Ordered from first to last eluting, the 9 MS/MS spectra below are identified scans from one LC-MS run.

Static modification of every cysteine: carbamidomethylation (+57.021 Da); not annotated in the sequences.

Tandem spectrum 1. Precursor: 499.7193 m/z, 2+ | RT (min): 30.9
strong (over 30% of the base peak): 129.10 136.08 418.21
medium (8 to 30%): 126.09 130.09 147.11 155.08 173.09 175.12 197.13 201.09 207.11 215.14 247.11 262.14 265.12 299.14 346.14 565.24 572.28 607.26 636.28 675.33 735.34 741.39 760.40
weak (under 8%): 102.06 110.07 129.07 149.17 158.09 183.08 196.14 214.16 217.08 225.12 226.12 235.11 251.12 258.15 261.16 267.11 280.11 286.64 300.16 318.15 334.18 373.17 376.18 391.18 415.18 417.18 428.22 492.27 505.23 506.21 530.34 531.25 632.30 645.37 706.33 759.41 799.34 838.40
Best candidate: EYVTDEDK
Estimated probability: 99%
Bond coverage: 6 of 7 | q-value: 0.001 | Protein's organism: Fusobacterium nucleatum
Fragment annotation:
102.06  a1
129.10  y1-H2O
130.09  y1-NH3
136.08  imm Y
147.11  y1
262.14  y2
265.12  a2
373.17  y3-H2O
391.18  y3
506.21  y4
607.26  y5
706.33  y6
Probable second peptide in the scan: EAYAM[Oxidation]GADR/2 at m/z 500.22, with y1 175.12, b2 201.09, y4 418.21, y5 565.24, y6 636.28, y7 799.34

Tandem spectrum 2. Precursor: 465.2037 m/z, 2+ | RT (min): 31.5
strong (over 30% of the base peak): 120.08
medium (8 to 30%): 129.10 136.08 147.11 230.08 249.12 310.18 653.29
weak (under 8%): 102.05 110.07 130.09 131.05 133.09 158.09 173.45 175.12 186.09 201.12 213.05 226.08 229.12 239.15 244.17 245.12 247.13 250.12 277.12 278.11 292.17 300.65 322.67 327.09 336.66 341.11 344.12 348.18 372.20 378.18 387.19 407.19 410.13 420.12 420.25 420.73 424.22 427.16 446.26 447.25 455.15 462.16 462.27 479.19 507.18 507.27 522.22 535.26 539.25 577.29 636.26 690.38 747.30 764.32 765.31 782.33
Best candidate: FENDNYK
Estimated probability: 99%
Bond coverage: 6 of 6 | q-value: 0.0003 | Protein's organism: Fusobacterium nucleatum
Fragment annotation:
102.05  imm E
120.08  imm F
129.10  y1-H2O
130.09  y1-NH3
136.08  imm Y
147.11  y1
230.08  int ND
249.12  a2
250.12  int NY-CO
277.12  b2
278.11  int NY
292.17  y2-H2O
310.18  y2
344.12  int NDN
407.19  y3-NH3
424.22  y3
507.18  int NDNY
522.22  y4-NH3
539.25  y4
636.26  y5-NH3
653.29  y5
764.32  y6-H2O
765.31  y6-NH3
782.33  y6

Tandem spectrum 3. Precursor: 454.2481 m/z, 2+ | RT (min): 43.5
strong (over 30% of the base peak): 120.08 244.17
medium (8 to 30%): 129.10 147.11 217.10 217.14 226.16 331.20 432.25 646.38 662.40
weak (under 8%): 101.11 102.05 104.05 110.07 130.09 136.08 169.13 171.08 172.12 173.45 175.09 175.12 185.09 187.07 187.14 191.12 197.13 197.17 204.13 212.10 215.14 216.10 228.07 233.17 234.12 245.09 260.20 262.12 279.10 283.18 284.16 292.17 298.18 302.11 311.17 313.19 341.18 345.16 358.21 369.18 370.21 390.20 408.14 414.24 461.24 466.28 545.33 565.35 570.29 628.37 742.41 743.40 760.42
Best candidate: FNTLTSPK
Estimated probability: 99%
Bond coverage: 7 of 7 | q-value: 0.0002 | Protein's organism: Fusobacterium nucleatum
Fragment annotation:
101.11  imm K
120.08  imm F
129.10  y1-H2O
130.09  y1-NH3
147.11  y1
185.09  int SP
187.14  int TL-CO
197.13  int TL-H2O
215.14  int TL
216.10  int NT
226.16  y2-H2O
234.12  a2
244.17  y2
245.09  b2-NH3
262.12  b2
313.19  y3-H2O
331.20  y3
345.16  b3-H2O
414.24  y4-H2O
432.25  y4
545.33  y5
628.37  y6-H2O
646.38  y6
742.41  y7-H2O
743.40  y7-NH3
760.42  y7

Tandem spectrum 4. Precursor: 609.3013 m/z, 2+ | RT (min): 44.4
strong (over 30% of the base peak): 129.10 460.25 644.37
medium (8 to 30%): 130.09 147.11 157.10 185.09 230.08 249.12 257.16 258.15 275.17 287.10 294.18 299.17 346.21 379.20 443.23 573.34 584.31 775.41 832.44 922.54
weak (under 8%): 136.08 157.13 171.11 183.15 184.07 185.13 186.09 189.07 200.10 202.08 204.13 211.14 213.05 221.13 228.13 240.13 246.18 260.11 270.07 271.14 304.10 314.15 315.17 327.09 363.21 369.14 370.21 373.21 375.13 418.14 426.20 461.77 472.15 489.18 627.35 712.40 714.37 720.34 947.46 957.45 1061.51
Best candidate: GVNDGMAINAQK
Estimated probability: 99%
Bond coverage: 10 of 11 | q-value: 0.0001 | Protein's organism: Fusobacterium nucleatum
Fragment annotation:
129.10  a2
130.09  y1-NH3
147.11  y1
157.10  b2
157.13  int AI-CO
185.13  int AI
186.09  int NA
189.07  int GM
200.10  int AQ
202.08  int ND-CO
228.13  int IN
230.08  int ND
257.16  y2-H2O
258.15  y2-NH3
260.11  int GMA
271.14  b3
275.17  y2
287.10  int NDG
299.17  int AIN
304.10  int DGM
314.15  int NAQ
346.21  y3
369.14  b4-NH3
370.21  int AINA
375.13  int DGMA
418.14  int NDGM
443.23  y4-NH3
460.25  y4
573.34  y5
627.35  y6-NH3
644.37  y6
775.41  y7
832.44  y8
947.46  y9
1061.51  y10

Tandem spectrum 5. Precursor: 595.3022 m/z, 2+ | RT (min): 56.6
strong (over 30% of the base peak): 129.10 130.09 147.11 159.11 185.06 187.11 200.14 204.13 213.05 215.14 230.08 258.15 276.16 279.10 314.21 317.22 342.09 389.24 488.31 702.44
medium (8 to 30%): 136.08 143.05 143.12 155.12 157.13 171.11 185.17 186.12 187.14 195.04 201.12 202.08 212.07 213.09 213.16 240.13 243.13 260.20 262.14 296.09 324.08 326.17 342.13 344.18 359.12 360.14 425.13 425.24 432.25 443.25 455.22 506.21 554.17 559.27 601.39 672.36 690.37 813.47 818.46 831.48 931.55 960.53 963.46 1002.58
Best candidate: DNEETIVIEK
Estimated probability: 99%
Bond coverage: 8 of 9 | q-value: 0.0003 | Protein's organism: Fusobacterium nucleatum
Fragment annotation:
129.10  y1-H2O
130.09  y1-NH3
147.11  y1
185.17  int IV-CO
187.14  int TI-CO
202.08  a2
212.07  b2-H2O
213.05  b2-NH3
213.16  int IV
215.14  int TI
230.08  b2
243.13  int IE
258.15  y2-H2O
276.16  y2
314.21  int TIV
326.17  int ETI-H2O
342.09  b3-NH3
342.13  int EET-H2O
344.18  int ETI
359.12  b3
360.14  int EET
389.24  y3
443.25  int ETIV
488.31  y4
601.39  y5
702.44  y6
813.47  y7-H2O
831.48  y7
960.53  y8

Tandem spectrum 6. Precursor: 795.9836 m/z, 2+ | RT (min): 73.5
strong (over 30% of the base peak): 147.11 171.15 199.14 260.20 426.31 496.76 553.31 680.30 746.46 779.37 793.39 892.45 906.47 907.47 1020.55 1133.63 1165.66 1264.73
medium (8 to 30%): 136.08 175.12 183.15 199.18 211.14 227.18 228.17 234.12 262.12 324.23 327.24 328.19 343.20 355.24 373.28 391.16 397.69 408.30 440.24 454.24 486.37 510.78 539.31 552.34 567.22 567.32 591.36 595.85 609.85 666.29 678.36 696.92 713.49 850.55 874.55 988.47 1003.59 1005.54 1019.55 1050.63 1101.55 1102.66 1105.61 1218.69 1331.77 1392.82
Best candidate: VVKVDAEHNLLLIK
Estimated probability: 99%
Bond coverage: 12 of 13 | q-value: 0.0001 | Protein's organism: Fusobacterium nucleatum
Fragment annotation:
147.11  y1
171.15  a2
199.14  b2
199.18  int LL-CO
227.18  int LL
228.17  int VK
260.20  y2
327.24  b3
343.20  int KVD
373.28  y3
408.30  b4-H2O
426.31  b4
486.37  y4
496.76  b9++
553.31  b10++
609.85  b11++
696.92  y12++
713.49  y6
746.46  y13++
850.55  y7
1050.63  y9
1105.61  b10
1165.66  y10
1218.69  b11
1264.73  y11
1331.77  b12
1392.82  y12

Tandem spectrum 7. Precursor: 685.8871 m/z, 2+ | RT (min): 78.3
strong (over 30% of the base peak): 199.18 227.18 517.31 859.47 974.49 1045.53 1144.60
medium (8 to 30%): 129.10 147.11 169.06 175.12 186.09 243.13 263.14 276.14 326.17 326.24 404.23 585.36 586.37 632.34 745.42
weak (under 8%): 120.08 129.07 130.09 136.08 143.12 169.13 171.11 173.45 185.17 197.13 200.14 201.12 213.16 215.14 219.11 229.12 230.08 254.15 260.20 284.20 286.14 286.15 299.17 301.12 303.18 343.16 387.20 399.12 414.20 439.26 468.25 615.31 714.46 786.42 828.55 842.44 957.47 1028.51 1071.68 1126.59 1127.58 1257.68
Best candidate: IIVADNLDLTQR
Estimated probability: 99%
Bond coverage: 11 of 11 | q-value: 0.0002 | Protein's organism: Fusobacterium nucleatum
Fragment annotation:
143.12  int VA-CO
171.11  int VA
175.12  y1
185.17  int IV-CO
197.13  int LT-H2O
199.18  a2
201.12  int LD-CO
213.16  int IV
215.14  int LT
227.18  b2
229.12  int LD
230.08  int DN
284.20  int IVA
286.14  int VAD
286.15  y2-NH3
301.12  int ADN
303.18  y2
326.24  b3
343.16  int DNL
387.20  y3-NH3
404.23  y3
414.20  int ADNL
517.31  y4
615.31  y5-NH3
632.34  y5
745.42  y6
842.44  y7-NH3
859.47  y7
957.47  y8-NH3
974.49  y8
1028.51  y9-NH3
1045.53  y9
1126.59  y10-H2O
1127.58  y10-NH3
1144.60  y10
1257.68  y11

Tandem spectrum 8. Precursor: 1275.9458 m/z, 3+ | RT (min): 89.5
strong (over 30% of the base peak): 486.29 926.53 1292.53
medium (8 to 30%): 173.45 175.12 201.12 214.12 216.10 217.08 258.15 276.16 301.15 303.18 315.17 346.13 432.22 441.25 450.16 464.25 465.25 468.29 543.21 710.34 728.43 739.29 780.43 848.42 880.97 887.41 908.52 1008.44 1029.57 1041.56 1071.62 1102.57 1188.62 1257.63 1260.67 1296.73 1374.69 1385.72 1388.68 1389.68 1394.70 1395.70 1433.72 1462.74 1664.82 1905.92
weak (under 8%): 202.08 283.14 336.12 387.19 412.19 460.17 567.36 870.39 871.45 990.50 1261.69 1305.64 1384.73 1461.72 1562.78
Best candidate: VNSEETNITVANYGDITVGGGATTSGEFDPTGGKPLEK
Estimated probability: 90%
Bond coverage: 13 of 37 | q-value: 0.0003 | Protein's organism: Fusobacterium nucleatum
Fragment annotation:
214.12  b2
216.10  int TGG
258.15  y2-H2O
276.16  y2
283.14  b3-H2O
301.15  b3
315.17  int TVGG
336.12  int YGD
346.13  int SEE
387.19  int GDIT
412.19  b4-H2O
441.25  int PTGGK
450.16  int NYGD
460.17  int NSEE
486.29  y4
728.43  y7
870.39  b8-NH3
887.41  b8
908.52  y9-H2O
926.53  y9
1041.56  y10
1188.62  y11
1374.69  y13
1461.72  y14
1562.78  y15
1905.92  y20

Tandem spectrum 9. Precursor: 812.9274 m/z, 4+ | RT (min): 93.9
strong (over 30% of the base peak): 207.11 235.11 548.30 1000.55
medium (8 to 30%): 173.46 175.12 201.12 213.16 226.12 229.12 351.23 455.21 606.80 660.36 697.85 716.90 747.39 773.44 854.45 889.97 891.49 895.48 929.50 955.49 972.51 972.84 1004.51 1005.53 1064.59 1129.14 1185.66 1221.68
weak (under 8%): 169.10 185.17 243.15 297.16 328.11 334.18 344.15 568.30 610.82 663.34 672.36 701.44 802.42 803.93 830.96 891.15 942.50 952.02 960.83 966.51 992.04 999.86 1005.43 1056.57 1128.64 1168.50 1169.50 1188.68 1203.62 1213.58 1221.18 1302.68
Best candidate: YAVEDTEANKKPLEDIIVFNEEGVTIRR
Estimated probability: 99%
Bond coverage: 18 of 27 | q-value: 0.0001 | Protein's organism: Fusobacterium nucleatum
Fragment annotation:
175.12  y1
185.17  int IV-CO
201.12  int VT
207.11  a2
213.16  int IV
229.12  int VE
235.11  b2
243.15  int NK
334.18  b3
344.15  int VED
351.23  y6++
455.21  int PLED
568.30  int PLEDI
610.82  y10++
660.36  y11++
701.44  y6
716.90  y12++
773.44  y13++
830.96  y14++
891.15  y23+++
891.49  y23+++ isotope
895.48  y15++
929.50  y24+++
942.50  y8-NH3
952.02  y16++
972.51  y25+++
972.84  y25+++ isotope
992.04  y17-NH3++
1000.55  y17++
1005.53  y26+++
1064.59  y18++
1128.64  y19++
1129.14  y19++ isotope
1185.66  y20++
1203.62  y10-NH3
1221.18  y21++
1221.68  y21++ isotope
1302.68  y11-NH3

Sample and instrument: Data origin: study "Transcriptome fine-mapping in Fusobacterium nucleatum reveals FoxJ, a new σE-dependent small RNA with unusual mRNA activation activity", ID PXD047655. The sample originates from Fusobacterium nucleatum subsp. nucleatum ATCC 23726. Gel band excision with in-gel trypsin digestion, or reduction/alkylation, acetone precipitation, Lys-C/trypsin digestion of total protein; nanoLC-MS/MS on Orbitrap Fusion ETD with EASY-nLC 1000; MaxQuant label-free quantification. Recorded for this sample: strain: ATCC 23726; material: cells; genome: NZ_CP028109.1. Enzyme: trypsin. Mass spectrometer Orbitrap Fusion, fragmentation HCD.